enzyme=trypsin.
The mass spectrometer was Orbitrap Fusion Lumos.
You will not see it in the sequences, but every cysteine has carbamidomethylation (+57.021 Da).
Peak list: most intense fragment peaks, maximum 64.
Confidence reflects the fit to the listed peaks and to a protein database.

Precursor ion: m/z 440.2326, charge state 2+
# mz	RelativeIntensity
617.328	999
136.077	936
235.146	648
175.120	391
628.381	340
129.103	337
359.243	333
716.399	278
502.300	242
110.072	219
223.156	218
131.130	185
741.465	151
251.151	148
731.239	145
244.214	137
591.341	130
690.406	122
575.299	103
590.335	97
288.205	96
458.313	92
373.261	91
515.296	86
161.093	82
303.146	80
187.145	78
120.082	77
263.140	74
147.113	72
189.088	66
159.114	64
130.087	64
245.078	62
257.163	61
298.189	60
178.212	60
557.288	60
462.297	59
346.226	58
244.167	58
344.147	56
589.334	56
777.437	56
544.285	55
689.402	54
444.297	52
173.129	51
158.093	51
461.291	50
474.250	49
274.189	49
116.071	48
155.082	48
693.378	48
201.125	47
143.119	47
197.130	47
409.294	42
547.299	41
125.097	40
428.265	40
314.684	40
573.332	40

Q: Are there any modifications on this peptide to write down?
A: No, none.

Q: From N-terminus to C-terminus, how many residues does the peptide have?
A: 7 residues.

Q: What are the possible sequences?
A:
1) YVDEVVR (0.99)

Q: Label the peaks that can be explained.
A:
175.12	y1
274.19	y2
373.26	y3
502.30	y4
617.33	y5
716.40	y6
263.14	b2
158.09	y1-NH3
257.16	y2-NH3
235.15	a2
245.08	internal DE
344.15	internal VDE
136.08	immonium Y

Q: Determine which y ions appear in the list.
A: y1, y2, y3, y4, y5 and y6.